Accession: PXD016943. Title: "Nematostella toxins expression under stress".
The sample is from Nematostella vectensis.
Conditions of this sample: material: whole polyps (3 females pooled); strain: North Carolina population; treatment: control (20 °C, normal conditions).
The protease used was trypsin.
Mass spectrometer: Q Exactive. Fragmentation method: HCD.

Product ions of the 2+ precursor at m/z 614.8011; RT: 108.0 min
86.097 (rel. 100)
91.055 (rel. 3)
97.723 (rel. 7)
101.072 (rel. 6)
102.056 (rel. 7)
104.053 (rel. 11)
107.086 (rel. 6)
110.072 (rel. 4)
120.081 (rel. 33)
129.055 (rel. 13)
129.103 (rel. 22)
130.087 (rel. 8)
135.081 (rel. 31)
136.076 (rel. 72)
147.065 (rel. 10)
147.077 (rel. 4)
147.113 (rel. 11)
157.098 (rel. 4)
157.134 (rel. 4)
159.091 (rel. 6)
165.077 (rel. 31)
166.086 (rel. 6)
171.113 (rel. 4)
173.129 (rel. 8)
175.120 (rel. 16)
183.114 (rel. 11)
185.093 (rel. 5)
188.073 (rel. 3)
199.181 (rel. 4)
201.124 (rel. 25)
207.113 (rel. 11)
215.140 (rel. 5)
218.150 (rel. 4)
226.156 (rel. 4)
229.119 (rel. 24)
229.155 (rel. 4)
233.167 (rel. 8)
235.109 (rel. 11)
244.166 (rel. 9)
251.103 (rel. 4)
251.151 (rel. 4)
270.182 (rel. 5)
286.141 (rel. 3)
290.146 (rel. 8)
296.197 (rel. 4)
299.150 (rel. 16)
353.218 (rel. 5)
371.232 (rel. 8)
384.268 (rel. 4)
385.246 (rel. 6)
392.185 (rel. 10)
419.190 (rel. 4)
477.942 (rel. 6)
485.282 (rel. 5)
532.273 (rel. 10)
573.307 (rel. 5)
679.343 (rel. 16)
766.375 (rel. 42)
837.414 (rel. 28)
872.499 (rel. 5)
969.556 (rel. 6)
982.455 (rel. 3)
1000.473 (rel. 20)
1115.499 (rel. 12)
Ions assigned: 86.097 (imm. L/I) | 102.056 (imm. E) | 120.081 (imm. F) | 136.076 (imm. Y) | 175.120 (y1) | 201.124 (a2) | 207.113 (YA-28 internal) | 229.119 (b2) | 235.109 (YA internal) | 290.146 (y2) | 392.185 (b3) | 419.190 (y3) | 532.273 (y4) | 679.343 (y5) | 766.375 (y6) | 837.414 (y7) | 982.455 (y8-18) | 1000.473 (y8) | 1115.499 (y9)
First choice: LDYASFLEDR
Conf.: firm, 99%
Alternative assignments: n/a
Modified residues: none
Elemental formula: C55H81N13O19
Theoretical neutral mass: 1227.5772 Da
Explained intensity: 57%
Bonds covered: 9 of 9
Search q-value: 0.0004
Measured neutral mass: 1227.588 Da
Peptide ends: one end was not made by the enzyme